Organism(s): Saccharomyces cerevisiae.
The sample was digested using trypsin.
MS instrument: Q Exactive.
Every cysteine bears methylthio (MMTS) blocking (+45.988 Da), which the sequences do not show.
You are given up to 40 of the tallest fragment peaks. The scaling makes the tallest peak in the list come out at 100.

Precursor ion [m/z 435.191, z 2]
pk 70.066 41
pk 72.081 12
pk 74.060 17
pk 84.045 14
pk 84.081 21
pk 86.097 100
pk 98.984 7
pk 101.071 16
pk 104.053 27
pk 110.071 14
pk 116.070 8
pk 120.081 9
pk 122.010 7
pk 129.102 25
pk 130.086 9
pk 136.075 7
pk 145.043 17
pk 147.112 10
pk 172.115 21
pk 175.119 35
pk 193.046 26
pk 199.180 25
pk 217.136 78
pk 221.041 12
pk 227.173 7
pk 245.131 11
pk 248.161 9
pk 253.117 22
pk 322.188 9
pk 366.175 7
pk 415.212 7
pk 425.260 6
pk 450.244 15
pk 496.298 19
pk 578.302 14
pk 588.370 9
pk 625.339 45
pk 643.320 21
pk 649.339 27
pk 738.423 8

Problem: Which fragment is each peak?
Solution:
y1 +R: 175.119
y2 +F: 322.188
y3 +Q: 450.244
y4 +Q: 578.302
y5 +A: 649.339
b2 +AC: 221.041
a2: 193.046
imm Q-NH3: 84.045
imm Q: 101.071
imm F: 120.081

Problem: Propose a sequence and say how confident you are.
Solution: ACAQQFR
Confidence: 0.99
Other candidates: none in contention

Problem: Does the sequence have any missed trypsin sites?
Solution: None present.